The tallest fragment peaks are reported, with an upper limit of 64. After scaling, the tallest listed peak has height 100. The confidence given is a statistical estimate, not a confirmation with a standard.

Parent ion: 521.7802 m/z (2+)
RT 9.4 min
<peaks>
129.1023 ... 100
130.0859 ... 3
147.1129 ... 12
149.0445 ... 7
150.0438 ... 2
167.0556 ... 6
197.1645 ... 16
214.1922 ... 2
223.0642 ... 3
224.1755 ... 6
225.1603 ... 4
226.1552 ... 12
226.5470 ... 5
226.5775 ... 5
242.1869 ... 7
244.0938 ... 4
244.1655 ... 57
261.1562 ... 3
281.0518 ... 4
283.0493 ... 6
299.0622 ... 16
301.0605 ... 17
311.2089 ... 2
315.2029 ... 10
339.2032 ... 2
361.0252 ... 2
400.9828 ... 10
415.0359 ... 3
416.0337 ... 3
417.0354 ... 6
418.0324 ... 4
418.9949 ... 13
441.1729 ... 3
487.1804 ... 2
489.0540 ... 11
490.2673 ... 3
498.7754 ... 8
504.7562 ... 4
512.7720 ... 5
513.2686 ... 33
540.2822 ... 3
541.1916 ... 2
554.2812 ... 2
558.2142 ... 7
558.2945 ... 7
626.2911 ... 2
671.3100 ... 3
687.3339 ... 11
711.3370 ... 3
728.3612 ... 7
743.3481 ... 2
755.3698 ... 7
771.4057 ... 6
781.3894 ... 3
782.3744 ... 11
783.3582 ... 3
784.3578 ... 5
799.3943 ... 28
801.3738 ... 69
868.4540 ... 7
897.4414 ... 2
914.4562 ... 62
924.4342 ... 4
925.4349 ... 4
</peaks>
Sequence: KLNES(fo)QAPK
ID confidence: 0.85
PTMs: formylation on S5
Formula: C44H75N13O16
Calculated monoisotopic mass: 1041.5455 Da
Bonds covered: 7 of 8
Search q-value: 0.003
Protein: Immunoglobulin G-binding protein A (spa, P38507)
Neutral mass: 1041.546 Da
Residues the ladder does not order: S5-Q6
Annotated peaks:
- 129.1023: y1-H2O
- 130.0859: y1-NH3
- 147.1129: y1
- 214.1922: a2
- 224.1755: b2-H2O
- 225.1603: b2-NH3
- 226.1552: y2-H2O
- 242.1869: b2
- 244.0938: int(NE)
- 244.1655: y2
- 315.2029: y3
- 339.2032: b3-NH3
- 487.1804: int(NES(fo)Q)
- 512.7720: precursor-H2O(2+)
- 513.2686: precursor-NH3(2+)
- 540.2822: y5-H2O
- 558.2945: y5
- 687.3339: y6
- 711.3370: b6-NH3
- 728.3612: b6
- 781.3894: b7-H2O
- 782.3744: b7-NH3
- 783.3582: y7-H2O
- 799.3943: b7
- 801.3738: y7
- 914.4562: y8

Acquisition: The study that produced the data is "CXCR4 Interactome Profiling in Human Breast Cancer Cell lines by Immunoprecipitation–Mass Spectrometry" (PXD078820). Species: Homo sapiens. Conditions of this sample: material: breast cancer cells; treatment: IgG control immunoprecipitation. The protease used was trypsin. Spectra were recorded on Q Exactive HF using HCD fragmentation.